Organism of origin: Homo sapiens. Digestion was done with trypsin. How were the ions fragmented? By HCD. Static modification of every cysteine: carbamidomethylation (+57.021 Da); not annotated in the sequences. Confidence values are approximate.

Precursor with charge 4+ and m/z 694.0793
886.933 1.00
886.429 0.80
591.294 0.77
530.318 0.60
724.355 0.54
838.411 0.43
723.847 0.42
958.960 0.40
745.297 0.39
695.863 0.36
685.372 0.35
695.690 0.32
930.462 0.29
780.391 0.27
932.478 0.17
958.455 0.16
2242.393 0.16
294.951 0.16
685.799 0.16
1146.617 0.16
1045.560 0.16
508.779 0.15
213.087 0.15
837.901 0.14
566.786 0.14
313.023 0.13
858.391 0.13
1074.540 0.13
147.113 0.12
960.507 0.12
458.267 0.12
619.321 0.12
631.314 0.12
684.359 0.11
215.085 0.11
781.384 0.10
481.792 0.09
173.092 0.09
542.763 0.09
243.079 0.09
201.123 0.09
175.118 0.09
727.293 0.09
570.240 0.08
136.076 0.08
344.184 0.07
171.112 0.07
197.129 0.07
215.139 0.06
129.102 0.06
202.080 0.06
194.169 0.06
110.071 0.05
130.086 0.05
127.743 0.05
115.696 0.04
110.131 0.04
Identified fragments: 175.12 (y1 +R), 508.78 (y8++), 723.85 (y11++ +WED), 780.39 (y12++ +I), 837.90 (y13++ +D), 886.43 (y14++ +P), 591.29 (y14+++), 958.46 (y16++ +GS), 745.30 (b7), 858.39 (b8 +I), 727.29 (b7-H2O), 173.09 (a2), 724.36 (y11++ iso1), 886.93 (y14++ iso1)
Plausible peptides: {"AEDKDEGIGSPDIWEDEKAEDLRR": "90%"}
Modifications: none
Elemental formula: C116H181N33O46
Matched intensity: 44%
Bond coverage: 8 of 23
Protein match: Transcription factor AP-4 (TFAP4, Q01664)
Protein positions: 130-153
Organism: Homo sapiens
Observed mass: 2772.288 Da